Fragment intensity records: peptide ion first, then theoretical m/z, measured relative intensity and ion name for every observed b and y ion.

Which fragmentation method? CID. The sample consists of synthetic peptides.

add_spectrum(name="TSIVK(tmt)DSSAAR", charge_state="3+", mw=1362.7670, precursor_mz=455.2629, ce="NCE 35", m_z=np.array([159.1002,175.1190,189.0870,202.6162,246.1561,302.1711,303.6457,317.1932,379.7523,401.2395,404.2252,437.2658,480.7818,482.2747,491.2572,524.2978,531.8089,559.8163,588.3509,595.3349,606.2842,631.8669]), relInt=np.array([1,21,10,3,3,13,6,15,41,26,49,76,19,100,22,10,62,10,63,21,47,12]), annotation=["y3++","y1","b2","y4++","y2","b3","y6++","y3","b5++","b4","y4","b6++","b7++","y7++","y5","b8++","y8++","b9++","y9++","b10++","y6","y10++"])

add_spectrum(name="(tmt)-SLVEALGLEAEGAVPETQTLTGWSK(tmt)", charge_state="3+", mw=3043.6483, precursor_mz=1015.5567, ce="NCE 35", m_z=np.array([376.2757,430.2863,463.3078,529.3547,575.3269,625.8508,649.3871,658.3973,690.3721,706.4086,729.4344,738.8984,788.4326,807.4562,823.9512,842.5185,852.4619,899.5400,916.9832,920.5403,952.5018,1021.5880,1073.5651,1102.0758,1141.6666,1149.6465,1158.6179,1194.1365,1212.7037,1250.6942,1258.6577,1308.1919,1341.7463,1364.7340,1379.7368,1398.7678,1469.8049,1476.7896,1568.8733,1575.8580,1703.9166,1794.9686]), relInt=np.array([31,4,29,9,2,5,16,13,2,31,29,92,20,35,14,39,12,47,12,16,20,8,4,16,28,9,5,5,9,7,4,4,11,1,4,5,15,100,82,6,1,2]), annotation=["y1","b2","y2","b3","y8++","y9++","y3","b4","y10++","y4","b5","y11++","y12++","y5","y13++","b6","y14++","b7","y15++","y6","y16++","y7","y18++","y19++","b9","y8","y20++","y21++","b10","y9","y22++","y23++","b11","y24++","y10","b12","b13","y11","b14","y12","y14","b16"])

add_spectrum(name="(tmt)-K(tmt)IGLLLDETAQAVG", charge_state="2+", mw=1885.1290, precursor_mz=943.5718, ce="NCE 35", m_z=np.array([587.4281,606.4100,670.9313,700.5121,721.4551,757.5336,821.0030,856.5215,870.6177,903.4418,906.0558,983.7018,1096.7858,1211.8127,1340.8553,1512.9402]), relInt=np.array([2,19,7,2,4,15,61,100,4,1,60,2,3,4,2,2]), annotation=["b1","b7++","b8++","b2","b9++","b3","b11++","b12++","b4","y9","b13++","b5","b6","b7","b8","b10"])

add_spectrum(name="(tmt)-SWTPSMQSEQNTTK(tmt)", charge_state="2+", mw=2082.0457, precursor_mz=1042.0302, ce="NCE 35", m_z=np.array([317.2022,376.2757,477.3234,503.2816,578.3711,604.3292,648.3268,691.8428,692.4140,701.3820,740.3692,788.4140,790.8930,820.4726,919.4545,949.5152,1047.5131,1134.5452,1164.6058,1263.5876,1295.6462,1382.6783,1391.6462,1479.7311,1505.6892,1580.7788,1606.7369,1707.7845,1766.8580]), relInt=np.array([7,13,11,26,11,55,1,1,15,1,8,12,2,21,12,11,5,6,13,15,9,7,9,100,6,17,4,5,6]), annotation=["b1","y1","y2","b2","y3","b3","y9++","y10++","y4","b4","y11++","b5","y12++","y5","b6","y6","b7","b8","y8","b9","y9","y10","b10","y11","b11","y12","b12","b13","y13"])

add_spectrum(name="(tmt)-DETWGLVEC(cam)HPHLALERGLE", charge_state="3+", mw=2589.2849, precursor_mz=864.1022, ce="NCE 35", m_z=np.array([345.1971,474.2397,519.2905,567.8170,575.2874,603.3097,636.3464,716.3937,728.8400,761.3668,777.3665,780.8830,787.4308,818.3882,830.4172,845.8959,900.5149,902.4379,915.4700,931.4723,937.9565,994.4985,1008.5096,1030.5406,1037.5739,1059.0198,1123.5548,1134.6266,1137.0703,1159.5833,1271.6855,1319.6139,1431.7162,1456.6729,1560.7588]), relInt=np.array([6,11,4,8,4,5,3,32,16,7,10,2,32,21,5,13,28,16,3,31,14,7,4,20,16,17,7,100,18,32,6,19,3,9,3]), annotation=["b1","b2","y9++","y10++","b3","y5","y11++","y6","b10++","b4","b11++","y13++","y7","b5","y14++","b12++","y8","b13++","y16++","b6","b14++","b15++","y17++","b7","y9","b16++","y19++","y10","b17++","b8","y11","b9","y12","b10","y13"])

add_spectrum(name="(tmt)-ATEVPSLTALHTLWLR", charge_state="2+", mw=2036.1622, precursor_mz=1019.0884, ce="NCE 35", m_z=np.array([301.2073,402.2550,474.2823,531.2976,587.3664,612.3666,630.3660,655.8826,675.3849,688.4141,704.4090,725.9088,727.4188,753.9432,782.4508,814.4508,818.4645,825.4730,875.4905,927.5349,932.0325,938.5571,1009.5942,1028.5825,1099.6196,1110.6418,1212.7037,1223.7260,1310.7579,1349.7626,1407.8107,1450.8103,1506.8792,1563.8944,1635.9218,1736.9694,1749.9736,1863.0577]), relInt=np.array([3,8,3,56,3,2,42,2,2,6,1,2,2,3,3,3,1,8,2,5,4,6,12,2,4,9,8,3,5,2,100,2,15,1,5,8,1,3]), annotation=["b1","b2","y3","b3","y4","y10++","b4","y11++","b11++","y5","y12++","b12++","b5","y13++","b13++","b6","y14++","y6","b14++","b7","b15++","y7","y8","b8","b9","y9","b10","y10","y11","b11","y12","b12","y13","b13","y14","y15","b14","b15"])

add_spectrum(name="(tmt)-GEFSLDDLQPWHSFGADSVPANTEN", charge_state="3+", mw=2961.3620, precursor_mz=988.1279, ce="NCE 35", m_z=np.array([645.2839,864.8843,944.9570,1008.9863,1066.4998,1074.4698,1110.0157,1159.5499,1234.6154,1243.5950,1300.6163,1351.1403]), relInt=np.array([27,3,2,2,3,1,3,100,2,2,2,1]), annotation=["y6","y16++","b14++","b16++","b17++","y11","b18++","b19++","b9","b21++","b22++","b23++"])

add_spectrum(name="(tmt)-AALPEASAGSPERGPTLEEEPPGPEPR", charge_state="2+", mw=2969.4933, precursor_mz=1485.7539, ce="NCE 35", m_z=np.array([485.3285,498.2671,555.2885,652.3413,711.4238,733.8937,749.3940,782.4610,861.4547,869.4930,878.4366,940.5301,943.9658,982.5179,987.4818,997.5516,1007.4792,1051.5111,1084.5836,1095.0271,1111.5605,1130.5457,1136.5219,1160.0869,1181.6364,1195.0669,1237.1240,1243.5934,1249.6060,1285.6504,1300.1354,1310.6790,1335.6539,1350.6536,1398.6981,1447.7063,1466.7800,1504.7278,1523.8015,1620.8542,1660.8290,1721.9020,1789.8715,1834.9861,1886.9243,1964.0287,1973.9563]), relInt=np.array([7,2,5,2,5,1,100,3,2,3,10,3,3,1,1,4,13,2,7,5,2,35,4,2,1,4,2,6,5,2,6,15,9,10,5,12,15,19,5,5,15,3,3,1,5,15,1]), annotation=["b3","y4","y5","y6","b5","b13++","y7","b6","b16++","b7","y8","b8","y17++","b18++","y18++","b9","y9","y20++","b10","y21++","b20++","y22++","y10","b21++","b11","y23++","b23++","y24++","y11","b24++","y25++","b12","y26++","y12","b26++","y13","b13","y14","b14","b15","y15","b16","y16","b17","y17","b18","y18"])

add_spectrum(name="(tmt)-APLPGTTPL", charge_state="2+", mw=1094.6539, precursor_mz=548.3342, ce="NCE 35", m_z=np.array([229.1547,330.2024,511.3441,585.3243,665.4184,698.4083,766.4661,867.5137,964.5665]), relInt=np.array([56,8,36,32,1,3,5,100,1]), annotation=["y2","y3","b3","y6","b5","y7","b6","b7","b8"])

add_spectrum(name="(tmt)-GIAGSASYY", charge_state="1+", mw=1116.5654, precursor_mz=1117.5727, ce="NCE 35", m_z=np.array([400.2757,471.3128,528.3343,615.3663,686.4034,718.3043,773.4355,831.3883,936.4988]), relInt=np.array([15,19,14,32,42,3,78,1,100]), annotation=["b2","b3","b4","b5","b6","y7","b7","y8","b8"])

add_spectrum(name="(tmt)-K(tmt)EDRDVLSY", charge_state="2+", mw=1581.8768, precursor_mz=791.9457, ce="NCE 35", m_z=np.array([269.1132,481.2657,494.3030,551.8165,587.4281,601.3507,657.8927,701.4088,716.4707,752.3937,831.4976,867.4207,987.5988,996.4633,1102.6257,1201.6941,1314.7782]), relInt=np.array([2,2,21,100,19,29,43,32,35,85,84,35,1,8,4,3,3]), annotation=["y2","y4","b4++","b5++","b1","b6++","b7++","b8++","b2","y6","b3","y7","b4","y8","b5","b6","b7"])